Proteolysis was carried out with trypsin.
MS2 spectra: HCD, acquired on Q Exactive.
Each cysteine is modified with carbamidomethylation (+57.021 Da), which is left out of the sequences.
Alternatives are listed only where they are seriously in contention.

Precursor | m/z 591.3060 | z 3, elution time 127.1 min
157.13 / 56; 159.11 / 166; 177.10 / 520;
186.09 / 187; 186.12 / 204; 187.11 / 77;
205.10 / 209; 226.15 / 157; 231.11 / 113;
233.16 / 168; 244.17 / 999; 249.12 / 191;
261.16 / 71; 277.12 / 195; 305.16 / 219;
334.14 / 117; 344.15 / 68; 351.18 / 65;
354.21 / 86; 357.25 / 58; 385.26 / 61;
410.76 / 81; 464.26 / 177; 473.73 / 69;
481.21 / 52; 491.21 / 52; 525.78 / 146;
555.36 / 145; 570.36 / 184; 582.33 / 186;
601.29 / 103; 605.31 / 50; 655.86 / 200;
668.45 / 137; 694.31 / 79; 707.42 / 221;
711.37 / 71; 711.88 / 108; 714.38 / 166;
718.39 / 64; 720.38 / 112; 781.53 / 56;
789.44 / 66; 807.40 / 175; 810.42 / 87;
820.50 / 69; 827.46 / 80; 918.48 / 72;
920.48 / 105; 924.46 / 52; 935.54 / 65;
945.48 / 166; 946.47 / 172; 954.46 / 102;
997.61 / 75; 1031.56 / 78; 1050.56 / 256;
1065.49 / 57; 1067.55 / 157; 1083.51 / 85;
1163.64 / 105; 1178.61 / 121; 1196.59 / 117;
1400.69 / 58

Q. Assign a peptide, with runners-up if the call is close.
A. GAGFEFIDDIHGGVIPK
Confidence: 0.99

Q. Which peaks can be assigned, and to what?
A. 186.09 (b3); 226.15 (y2-H2O); 244.17 (y2); 334.14 (int. GFE); 344.15 (int. IDD); 351.18 (int. HGGV); 354.21 (y7 2+); 357.25 (y3); 410.76 (y8 2+); 481.21 (int. GFEF); 491.21 (int. FIDD); 525.78 (y10 2+); 570.36 (y6); 582.33 (y11 2+); 655.86 (y12 2+); 707.42 (y7); 711.37 (y13-H2O 2+); 711.88 (y13-H2O 2+ isotope); 720.38 (y13 2+); 820.50 (y8); 1050.56 (y10); 1065.49 (b10); 1163.64 (y11)

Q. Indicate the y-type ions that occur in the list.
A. y2, y3, y6, y7, y8, y10, y11, y12 and y13.

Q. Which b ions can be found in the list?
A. b3 and b10.

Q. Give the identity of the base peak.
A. m/z 244.17, ion y2, the last 2 residues (PK), charge 1+.

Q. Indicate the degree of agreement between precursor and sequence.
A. The mass error is +1.2 ppm, as the calculated m/z is 591.3053.